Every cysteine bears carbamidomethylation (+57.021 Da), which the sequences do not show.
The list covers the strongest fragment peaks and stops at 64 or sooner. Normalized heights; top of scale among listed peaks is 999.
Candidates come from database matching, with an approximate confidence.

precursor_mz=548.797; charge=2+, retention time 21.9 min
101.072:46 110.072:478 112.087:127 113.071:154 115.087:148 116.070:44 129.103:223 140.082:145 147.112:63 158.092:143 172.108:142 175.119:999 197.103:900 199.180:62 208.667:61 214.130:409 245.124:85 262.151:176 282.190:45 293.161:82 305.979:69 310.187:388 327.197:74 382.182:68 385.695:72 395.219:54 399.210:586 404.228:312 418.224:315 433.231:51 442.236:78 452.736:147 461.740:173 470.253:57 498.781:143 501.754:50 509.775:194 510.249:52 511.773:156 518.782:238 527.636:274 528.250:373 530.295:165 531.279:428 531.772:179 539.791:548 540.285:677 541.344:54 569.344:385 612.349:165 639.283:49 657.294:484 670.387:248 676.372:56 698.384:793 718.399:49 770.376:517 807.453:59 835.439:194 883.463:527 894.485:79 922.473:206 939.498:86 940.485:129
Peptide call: GRLLEEHSR
ID confidence: 99%
Theoretical neutral mass: 1095.5785 Da; Matched intensity: 73%; Protein's organism: Homo sapiens; Precursor neutral mass: 1095.579 Da; Residues whose order the peaks leave open: G1-R2
Peaks accounted for: 110.072 = imm. H; 112.087 = imm. R-NH3; 158.092 = y1-NH3; 175.119 = y1; 197.103 = b2-NH3; 214.130 = b2; 245.124 = y2-NH3; 262.151 = y2; 310.187 = b3-NH3; 382.182 = y3-NH3; 385.695 = y6(2+); 399.210 = y3; 418.224 = b7(2+); 433.231 = y7-H2O(2+); 442.236 = y7(2+); 452.736 = b8-H2O(2+); 461.740 = b8(2+); 511.773 = y8-NH3(2+); 528.250 = y4; 539.791 = precursor-H2O(2+); 540.285 = precursor-NH3(2+); 541.344 = a5; 569.344 = b5; 639.283 = y5-H2O; 657.294 = y5; 670.387 = a6; 698.384 = b6; 770.376 = y6; 807.453 = a7; 835.439 = b7; 883.463 = y7; 894.485 = a8; 922.473 = b8

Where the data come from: The sample material stems from Homo sapiens. Sample conditions: run type: fraction series; material: kidney cortex biopsy, pooled; fraction: gel slice 12. Digestion of the proteins employed trypsin. The instrument used was Q Exactive HF.